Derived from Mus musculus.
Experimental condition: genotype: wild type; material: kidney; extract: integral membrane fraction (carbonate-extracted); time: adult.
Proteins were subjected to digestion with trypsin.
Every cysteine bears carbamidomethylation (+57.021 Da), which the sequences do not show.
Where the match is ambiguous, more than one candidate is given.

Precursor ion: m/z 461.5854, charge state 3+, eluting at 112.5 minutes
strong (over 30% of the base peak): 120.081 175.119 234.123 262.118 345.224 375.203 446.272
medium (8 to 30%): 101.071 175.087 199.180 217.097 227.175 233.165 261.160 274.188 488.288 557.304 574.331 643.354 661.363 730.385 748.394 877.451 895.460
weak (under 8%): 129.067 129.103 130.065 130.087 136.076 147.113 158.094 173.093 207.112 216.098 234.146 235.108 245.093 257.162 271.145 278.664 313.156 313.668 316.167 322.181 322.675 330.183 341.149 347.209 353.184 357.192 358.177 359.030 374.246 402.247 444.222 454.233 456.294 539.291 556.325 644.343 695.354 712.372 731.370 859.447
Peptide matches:
  NFLLFSSQTAVR, 99%
Theoretical neutral mass: 1381.7354 Da | Mass error: -0.7 ppm | Matched intensity: 85% | Protein match: Low-density lipoprotein receptor-related protein 2 (Lrp2, A2ARV4) | Position in protein: 708-719 | Species: Mus musculus
Marked peaks:
101.071 → imm. Q
120.081 → imm. F
158.094 → y1-NH3
173.093 → int(TA)
175.119 → y1
199.180 → int(LL-CO)
207.112 → int(FS-CO)
216.098 → int(SQ)
217.097 → int(FS-H2O)
227.175 → int(LL)
233.165 → int(FL-CO)
234.123 → a2
235.108 → int(FS)
245.093 → b2-NH3
257.162 → y2-NH3
261.160 → int(FL)
262.118 → b2
274.188 → y2
278.664 → y5-H2O 2+
322.181 → y6-H2O 2+
322.675 → y6-NH3 2+
345.224 → y3
347.209 → a3
357.192 → b3-H2O
358.177 → b3-NH3
374.246 → int(FLL)
375.203 → b3
446.272 → y4
488.288 → b4
556.325 → y5-H2O
557.304 → y5-NH3
574.331 → y5
643.354 → y6-H2O
661.363 → y6
730.385 → y7-H2O
731.370 → y7-NH3
748.394 → y7
877.451 → y8-H2O
895.460 → y8